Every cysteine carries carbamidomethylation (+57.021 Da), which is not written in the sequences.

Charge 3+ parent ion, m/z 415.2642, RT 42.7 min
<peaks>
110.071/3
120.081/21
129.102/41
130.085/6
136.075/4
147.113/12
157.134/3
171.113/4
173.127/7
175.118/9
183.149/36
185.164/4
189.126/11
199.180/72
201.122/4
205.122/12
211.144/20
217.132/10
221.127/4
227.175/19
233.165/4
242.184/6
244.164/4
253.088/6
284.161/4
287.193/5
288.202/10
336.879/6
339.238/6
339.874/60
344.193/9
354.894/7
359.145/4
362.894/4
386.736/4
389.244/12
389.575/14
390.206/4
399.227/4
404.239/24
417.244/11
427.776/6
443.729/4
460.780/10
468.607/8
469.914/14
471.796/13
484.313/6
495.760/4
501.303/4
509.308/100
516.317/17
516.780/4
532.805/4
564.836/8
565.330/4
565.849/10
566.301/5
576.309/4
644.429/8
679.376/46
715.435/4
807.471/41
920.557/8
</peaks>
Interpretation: LLPLKYVELR
Reliability: confident
Competing matches: none in contention
Modified residues: none; Elemental formula: C60H102N14O14; Mass error: +0.6 ppm; Share of listed intensity explained: 61%; Bond coverage: 9 of 9
Peak identities:
m/z 136.075: immonium Y
m/z 175.118: y1
m/z 183.149: int. LP-CO
m/z 199.180: a2
m/z 211.144: int. LP
m/z 227.175: b2
m/z 242.184: int. LK
m/z 288.202: y2
m/z 339.238: int. PLK
m/z 339.874: y8+++
m/z 404.239: y6++
m/z 417.244: y3
m/z 460.780: y7++
m/z 509.308: y8++
m/z 516.317: y4
m/z 565.849: y9++
m/z 679.376: y5
m/z 807.471: y6
m/z 920.557: y7

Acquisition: Sample details: run type: standard. Fragmentation type: HCD. No biological sample was used; the peptides were synthesised.